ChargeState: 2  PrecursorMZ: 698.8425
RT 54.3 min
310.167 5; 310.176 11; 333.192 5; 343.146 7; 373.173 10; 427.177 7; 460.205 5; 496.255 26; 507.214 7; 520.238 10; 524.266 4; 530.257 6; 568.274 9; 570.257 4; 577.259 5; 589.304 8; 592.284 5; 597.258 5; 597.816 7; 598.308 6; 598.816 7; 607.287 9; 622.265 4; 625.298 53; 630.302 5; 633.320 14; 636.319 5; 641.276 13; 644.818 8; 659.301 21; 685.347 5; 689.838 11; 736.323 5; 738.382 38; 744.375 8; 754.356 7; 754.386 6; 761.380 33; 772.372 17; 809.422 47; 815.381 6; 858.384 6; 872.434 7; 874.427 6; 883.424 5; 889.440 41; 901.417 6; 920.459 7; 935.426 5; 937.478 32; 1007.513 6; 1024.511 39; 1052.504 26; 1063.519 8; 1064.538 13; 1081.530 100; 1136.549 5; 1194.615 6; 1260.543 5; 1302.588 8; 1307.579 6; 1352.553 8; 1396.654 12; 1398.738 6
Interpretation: TNIGSDAIEWYK (90%)
Modified residues: none
Chemical formula: C63H93N15O21
Theoretical neutral mass: 1395.6670 Da
Precursor mass error: +2.4 ppm
Bond coverage: 5 of 11
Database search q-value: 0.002
Ion assignments: 310.18 is y2+, 373.17 is internal IGSD, 496.26 is y3+, 570.26 is b6-H2O+, 607.29 is y4-H2O+, 625.30 is y4+, 659.30 is b7+, 689.84 is parent-H2O++, 738.38 is y5+, 809.42 is y6+, 883.42 is b9-H2O+, 901.42 is b9+

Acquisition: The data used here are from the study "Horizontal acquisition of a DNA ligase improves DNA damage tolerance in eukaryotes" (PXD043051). The sample under study is from Adineta vaga. Sample conditions: material: whole animal soluble protein extract. The protease here was trypsin. The instrument used was timsTOF Pro.